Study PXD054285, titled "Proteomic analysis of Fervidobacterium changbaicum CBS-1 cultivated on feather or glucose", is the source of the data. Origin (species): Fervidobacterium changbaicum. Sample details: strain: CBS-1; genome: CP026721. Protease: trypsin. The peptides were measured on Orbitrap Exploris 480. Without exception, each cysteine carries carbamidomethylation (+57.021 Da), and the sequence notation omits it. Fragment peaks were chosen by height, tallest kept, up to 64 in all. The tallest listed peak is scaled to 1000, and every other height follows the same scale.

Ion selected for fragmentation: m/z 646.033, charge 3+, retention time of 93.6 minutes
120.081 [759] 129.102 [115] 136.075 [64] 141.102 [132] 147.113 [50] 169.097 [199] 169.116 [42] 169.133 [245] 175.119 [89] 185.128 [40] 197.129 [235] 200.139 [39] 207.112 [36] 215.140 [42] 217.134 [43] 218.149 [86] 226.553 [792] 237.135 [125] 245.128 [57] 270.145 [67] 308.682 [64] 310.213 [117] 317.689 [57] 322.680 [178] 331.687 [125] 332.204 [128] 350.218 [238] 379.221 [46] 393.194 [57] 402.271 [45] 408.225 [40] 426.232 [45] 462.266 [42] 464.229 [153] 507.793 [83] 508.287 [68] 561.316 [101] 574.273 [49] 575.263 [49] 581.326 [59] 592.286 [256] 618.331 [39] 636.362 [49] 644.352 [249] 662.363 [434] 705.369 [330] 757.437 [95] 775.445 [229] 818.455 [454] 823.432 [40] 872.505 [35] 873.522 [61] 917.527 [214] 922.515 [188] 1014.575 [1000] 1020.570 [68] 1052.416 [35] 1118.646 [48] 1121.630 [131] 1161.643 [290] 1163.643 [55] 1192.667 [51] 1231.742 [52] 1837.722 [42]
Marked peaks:
- 175.119: y(1) +R
- 393.194: y(3) +SM
- 464.229: y(4) +A
- 592.286: y(5) +Q
- 705.369: y(6) +I
- 818.455: y(7) +L
- 917.527: y(8) +V
- 1014.575: y(9) +P
- 507.793: y(9)²⁺
- 1161.643: y(10) +F
- 581.326: y(10)²⁺
- 237.135: b(2) +HV
- 350.218: b(3) +L
- 561.316: b(5) +PN
- 662.363: b(6) +T
- 331.687: b(6)²⁺
- 775.445: b(7) +I
- 922.515: b(8) +F
- 1118.646: b(10) +PV
- 574.273: y(5)-H2O
- 575.263: y(5)-NH3
- 332.204: b(3)-H2O
- 644.352: b(6)-H2O
- 322.680: b(6)-H2O²⁺
- 757.437: b(7)-H2O
- 379.221: b(7)-H2O²⁺
- 169.133: int(PV-CO)
- 197.129: int(PV)
- 215.140: int(TI)
- 217.134: int(FP-CO)
- 245.128: int(FP)
- 310.213: int(VLP)
- 426.232: int(LPNT)
- 120.081: imm(F)
Shortlist: {"HVLPNTIFPVLIQASMR": 0.99}
Modified residues: none
Formula: C89H146N24O22S
Explained intensity: 72%
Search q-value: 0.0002
From protein: ABC transporter permease (CBS1_10005, A0ABX5QUZ5)
Protein's organism: Fervidobacterium changbaicum
Measured neutral mass: 1935.077 Da
Residues whose order the peaks leave open: H1-V2, P4-N5, S15-M16